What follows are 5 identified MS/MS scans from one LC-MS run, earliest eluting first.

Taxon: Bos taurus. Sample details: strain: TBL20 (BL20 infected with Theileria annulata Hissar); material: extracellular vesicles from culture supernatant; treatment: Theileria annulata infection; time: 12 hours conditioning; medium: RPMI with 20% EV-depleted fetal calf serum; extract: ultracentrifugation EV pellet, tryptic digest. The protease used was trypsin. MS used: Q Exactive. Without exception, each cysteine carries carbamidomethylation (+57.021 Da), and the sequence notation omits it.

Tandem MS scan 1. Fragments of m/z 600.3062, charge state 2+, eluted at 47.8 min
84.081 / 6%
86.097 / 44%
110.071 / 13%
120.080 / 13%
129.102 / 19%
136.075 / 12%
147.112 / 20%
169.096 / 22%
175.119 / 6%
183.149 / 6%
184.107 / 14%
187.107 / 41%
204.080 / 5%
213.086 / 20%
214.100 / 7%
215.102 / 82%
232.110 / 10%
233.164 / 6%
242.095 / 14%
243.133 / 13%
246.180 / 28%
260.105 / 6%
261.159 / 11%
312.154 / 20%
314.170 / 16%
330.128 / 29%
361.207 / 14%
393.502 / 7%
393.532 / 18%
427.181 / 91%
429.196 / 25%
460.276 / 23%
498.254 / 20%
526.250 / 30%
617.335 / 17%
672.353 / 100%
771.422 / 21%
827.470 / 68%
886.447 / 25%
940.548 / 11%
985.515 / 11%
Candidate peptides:
  VDVDVPDVDVK 90%
Labelled peaks: 84.081 immonium K-NH3 | 129.102 y1-H2O | 147.112 y1 | 187.107 a2 | 213.086 internal PD | 215.102 b2 | 246.180 y2 | 312.154 internal DVP | 314.170 b3 | 330.128 internal DVD | 361.207 y3 | 427.181 internal DVPD | 429.196 b4 | 460.276 y4 | 526.250 internal PDVDV | 672.353 y6 | 771.422 y7 | 886.447 y8 | 985.515 y9

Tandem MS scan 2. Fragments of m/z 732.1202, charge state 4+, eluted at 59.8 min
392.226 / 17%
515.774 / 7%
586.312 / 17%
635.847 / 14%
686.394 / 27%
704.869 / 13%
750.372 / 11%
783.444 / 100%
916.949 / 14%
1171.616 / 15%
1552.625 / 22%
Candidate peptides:
  TEVLNHHNLLVCSVTDFYPGQINVR 90%
Labelled peaks: 392.226 y7++ | 586.312 b10++ | 635.847 b11++ | 686.394 y6 | 704.869 y12++ | 750.372 b13-H2O++ | 783.444 y7 | 916.949 b16++ | 1171.616 b10

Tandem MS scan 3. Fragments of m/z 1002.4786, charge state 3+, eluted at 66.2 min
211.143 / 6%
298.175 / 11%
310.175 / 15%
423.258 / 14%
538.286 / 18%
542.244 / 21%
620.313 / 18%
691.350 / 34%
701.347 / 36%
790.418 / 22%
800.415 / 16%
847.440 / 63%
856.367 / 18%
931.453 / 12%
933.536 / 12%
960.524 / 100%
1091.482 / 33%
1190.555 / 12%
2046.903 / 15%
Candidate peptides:
  HVSPAGAAVGIPLSEDEANVCMVYDLYK 90%
Labelled peaks: 211.143 internal IP | 298.175 internal PLS | 310.175 y2 | 423.258 y3 | 538.286 y4 | 542.244 internal PLSED | 620.313 b7 | 691.350 b8 | 701.347 y5 | 790.418 b9 | 800.415 y6 | 847.440 b10 | 931.453 y7 | 960.524 b11 | 1091.482 y8 | 1190.555 y9

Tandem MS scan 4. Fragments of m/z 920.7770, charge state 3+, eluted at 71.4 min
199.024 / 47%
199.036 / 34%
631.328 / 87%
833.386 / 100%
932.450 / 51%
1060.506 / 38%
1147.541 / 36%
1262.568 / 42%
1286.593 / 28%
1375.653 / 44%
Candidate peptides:
  LVTDQNISDNWVIDSGAVSDWNVGR 90%
Labelled peaks: 631.328 y5 | 833.386 y7 | 932.450 y8 | 1060.506 y10 | 1147.541 y11 | 1262.568 y12 | 1286.593 b11 | 1375.653 y13

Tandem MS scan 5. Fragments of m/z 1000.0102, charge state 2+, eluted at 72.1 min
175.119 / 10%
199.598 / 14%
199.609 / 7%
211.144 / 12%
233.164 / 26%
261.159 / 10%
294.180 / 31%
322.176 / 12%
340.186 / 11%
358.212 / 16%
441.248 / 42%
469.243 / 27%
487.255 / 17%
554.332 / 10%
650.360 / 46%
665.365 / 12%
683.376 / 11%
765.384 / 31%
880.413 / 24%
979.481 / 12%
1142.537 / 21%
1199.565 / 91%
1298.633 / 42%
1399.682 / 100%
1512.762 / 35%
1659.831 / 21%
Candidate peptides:
  EPLFITVGYVDDTQFVR 99%
Labelled peaks: 175.119 y1 | 211.144 internal PL | 233.164 internal LF-CO | 261.159 internal LF | 322.176 b3-H2O | 340.186 b3 | 358.212 internal PLF | 469.243 b4-H2O | 487.255 b4 | 650.360 y5 | 683.376 b6-H2O | 765.384 y6 | 880.413 y7 | 979.481 y8 | 1142.537 y9 | 1199.565 y10 | 1298.633 y11 | 1399.682 y12 | 1512.762 y13 | 1659.831 y14